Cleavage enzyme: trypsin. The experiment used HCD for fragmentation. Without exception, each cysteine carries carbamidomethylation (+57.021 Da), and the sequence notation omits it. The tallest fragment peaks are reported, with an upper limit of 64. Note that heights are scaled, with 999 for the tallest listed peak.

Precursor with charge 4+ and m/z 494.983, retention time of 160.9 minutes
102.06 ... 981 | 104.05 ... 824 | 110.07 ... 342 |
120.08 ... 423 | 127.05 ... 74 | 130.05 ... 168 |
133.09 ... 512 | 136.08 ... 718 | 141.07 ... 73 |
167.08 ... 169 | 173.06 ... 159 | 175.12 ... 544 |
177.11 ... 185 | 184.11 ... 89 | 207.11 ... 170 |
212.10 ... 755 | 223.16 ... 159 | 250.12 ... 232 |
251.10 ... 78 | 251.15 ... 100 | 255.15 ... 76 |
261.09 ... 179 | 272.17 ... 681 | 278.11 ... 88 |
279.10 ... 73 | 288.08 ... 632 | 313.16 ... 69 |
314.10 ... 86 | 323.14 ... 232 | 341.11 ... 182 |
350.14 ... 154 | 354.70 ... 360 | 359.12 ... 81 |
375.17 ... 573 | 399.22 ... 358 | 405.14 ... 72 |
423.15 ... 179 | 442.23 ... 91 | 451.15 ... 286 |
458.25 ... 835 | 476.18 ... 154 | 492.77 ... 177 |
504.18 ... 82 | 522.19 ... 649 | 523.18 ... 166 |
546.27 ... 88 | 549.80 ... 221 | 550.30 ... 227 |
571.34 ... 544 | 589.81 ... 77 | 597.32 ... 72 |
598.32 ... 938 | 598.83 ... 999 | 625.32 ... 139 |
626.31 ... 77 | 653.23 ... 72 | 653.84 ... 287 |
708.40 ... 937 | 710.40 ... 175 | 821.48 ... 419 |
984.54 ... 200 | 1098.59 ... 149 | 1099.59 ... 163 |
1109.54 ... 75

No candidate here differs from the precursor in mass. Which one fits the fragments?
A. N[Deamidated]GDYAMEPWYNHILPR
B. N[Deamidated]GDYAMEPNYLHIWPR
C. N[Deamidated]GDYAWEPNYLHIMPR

B. Matching the b and y ions to the spectrum gives 12 for A, 18 for B and 6 for C.

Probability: 0.99
Identified fragments: imm(E) at 102.06, imm(M) at 104.05, imm(H) at 110.07, imm(Y) at 136.08, b2 at 173.06, y1 at 175.12, internal PN-CO at 184.11, internal PN at 212.10, internal LH-CO at 223.16, internal NY-CO at 250.12, internal DY-CO at 251.10, internal LH at 251.15, y2-NH3 at 255.15, internal ME at 261.09, y2 at 272.17, internal NY at 278.11, internal DY at 279.10, b3 at 288.08, internal DYA at 350.14, y5++ at 354.70, internal PNY at 375.17, y9+++ at 399.22, a4 at 423.15, y10+++ at 442.23, b4 at 451.15, y3 at 458.25, y7++ at 492.77, b5-H2O at 504.18, b5 at 522.19, y8++ at 549.80, y8++ isotope at 550.30, y4 at 571.34, y9-NH3++ at 589.81, y9++ at 598.32, y9++ isotope at 598.83, b6 at 653.23, y10-H2O++ at 653.84, y5 at 708.40, y6 at 821.48, y8 at 1098.59, y8 isotope at 1099.59